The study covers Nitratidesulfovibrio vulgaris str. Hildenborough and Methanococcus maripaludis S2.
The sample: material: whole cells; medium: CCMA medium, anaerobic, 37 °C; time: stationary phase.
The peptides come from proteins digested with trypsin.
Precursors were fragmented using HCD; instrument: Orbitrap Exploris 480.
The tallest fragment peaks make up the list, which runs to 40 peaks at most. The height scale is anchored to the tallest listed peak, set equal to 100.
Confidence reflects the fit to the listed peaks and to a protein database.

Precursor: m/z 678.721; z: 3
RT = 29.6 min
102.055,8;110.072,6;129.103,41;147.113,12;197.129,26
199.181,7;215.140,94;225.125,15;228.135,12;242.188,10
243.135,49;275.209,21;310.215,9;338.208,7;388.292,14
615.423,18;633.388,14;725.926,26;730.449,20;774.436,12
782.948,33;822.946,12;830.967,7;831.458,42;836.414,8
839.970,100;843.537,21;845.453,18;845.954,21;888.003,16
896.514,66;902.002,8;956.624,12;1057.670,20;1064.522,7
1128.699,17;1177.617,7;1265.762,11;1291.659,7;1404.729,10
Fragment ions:
147.113 → y1 +K
275.209 → y2 +K
388.292 → y3 +L
615.423 → y5 +NI
730.449 → y6 +D
843.537 → y7 +L
956.624 → y8 +L
1057.670 → y9 +T
1128.699 → y10 +A
1265.762 → y11 +H
633.388 → y11++
725.926 → y13++ +GQ
782.948 → y14++ +N
839.970 → y15++ +N
896.514 → y16++ +I
243.135 → b2 +EL
129.103 → y1-H2O
774.436 → y14-NH3++
830.967 → y15-H2O++
831.458 → y15-NH3++
888.003 → y16-NH3++
225.125 → b2-H2O
338.208 → b3-H2O
102.055 → a1
215.140 → a2
228.135 → internal IN
242.188 → internal LK
110.072 → Imm-H
Candidate: ELINNGQHATLLDNILKK
Est. probability: 0.99
Also possible: none found
Mods: none | Molecular formula: C89H152N26O28 | Calculated mass: 2033.1269 Da | Bond coverage: 14 of 17 | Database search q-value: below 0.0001 | Source protein: Phosphate acetyltransferase (pta, Q726S7)